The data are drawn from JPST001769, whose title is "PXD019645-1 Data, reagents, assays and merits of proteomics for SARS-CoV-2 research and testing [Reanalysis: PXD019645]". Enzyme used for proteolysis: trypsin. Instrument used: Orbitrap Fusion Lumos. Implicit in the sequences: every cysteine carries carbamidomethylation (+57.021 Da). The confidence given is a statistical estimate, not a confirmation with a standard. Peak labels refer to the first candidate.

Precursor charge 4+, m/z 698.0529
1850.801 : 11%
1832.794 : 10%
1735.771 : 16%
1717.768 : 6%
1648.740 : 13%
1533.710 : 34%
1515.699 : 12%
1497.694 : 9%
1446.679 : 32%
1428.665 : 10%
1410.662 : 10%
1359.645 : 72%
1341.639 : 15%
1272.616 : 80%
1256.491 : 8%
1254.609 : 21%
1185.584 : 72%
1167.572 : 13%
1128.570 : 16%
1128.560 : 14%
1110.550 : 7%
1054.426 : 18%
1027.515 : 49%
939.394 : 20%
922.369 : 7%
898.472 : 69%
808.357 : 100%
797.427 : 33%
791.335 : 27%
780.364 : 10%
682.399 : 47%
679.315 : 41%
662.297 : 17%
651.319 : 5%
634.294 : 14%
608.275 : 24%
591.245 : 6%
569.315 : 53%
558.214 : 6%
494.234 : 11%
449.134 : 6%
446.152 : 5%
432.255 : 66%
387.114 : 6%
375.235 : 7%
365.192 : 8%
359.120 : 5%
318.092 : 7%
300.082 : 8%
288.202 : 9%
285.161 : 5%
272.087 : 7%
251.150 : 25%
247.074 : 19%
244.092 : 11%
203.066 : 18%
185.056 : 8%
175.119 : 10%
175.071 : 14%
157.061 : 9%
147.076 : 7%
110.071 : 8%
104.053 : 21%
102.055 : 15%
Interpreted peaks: y1 +R 175.12, y2 +L 288.20, y3 +S 375.24, y4 +G 432.26, y5 +H 569.32, y5^2 285.16, y6 +L 682.40, y7 +D 797.43, y8 +T 898.47, y9 +E 1027.52, y10 +T 1128.56, y11 +G 1185.58, y12 +S 1272.62, y13 +S 1359.65, y14 +S 1446.68, y15 +S 1533.71, y16 +D 1648.74, y17 +S 1735.77, y18 +D 1850.80, b2 +LH 251.15, b3 +N 365.19, b4 +E 494.23, b5 +N 608.28, b6 +A 679.32, b7 +E 808.36, b8 +M 939.39, b9 +D 1054.43, b11 +SD 1256.49, y10-H2O 1110.55, y11-H2O 1167.57, y12-H2O 1254.61, y13-H2O 1341.64, y14-H2O 1428.67, y15-H2O 1515.70, y17-H2O 1717.77, y18-H2O 1832.79, b5-NH3 591.25, b7-NH3 791.34, b8-NH3 922.37, a6 651.32, a7 780.36, SS-CO internal 147.08, SS-H2O internal 157.06, SS internal 175.07, DS-H2O internal 185.06, DS internal 203.07, NE internal 244.09, MD internal 247.07, DSD-H2O internal 300.08, DSD internal 318.09, MDSD internal 449.13, imm E 102.06, imm M 104.05, imm H 110.07
What it could be:
- LHNENAEMDSDSSSSGTETDLHGSLR (confidence 99%)
PTMs: none
Calculated mass: 2788.1842 Da
Intensity explained: 93%
Cleavages seen: 24 of 25
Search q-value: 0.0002
Measured neutral mass: 2788.182 Da
Residues the ladder does not order: L1-H2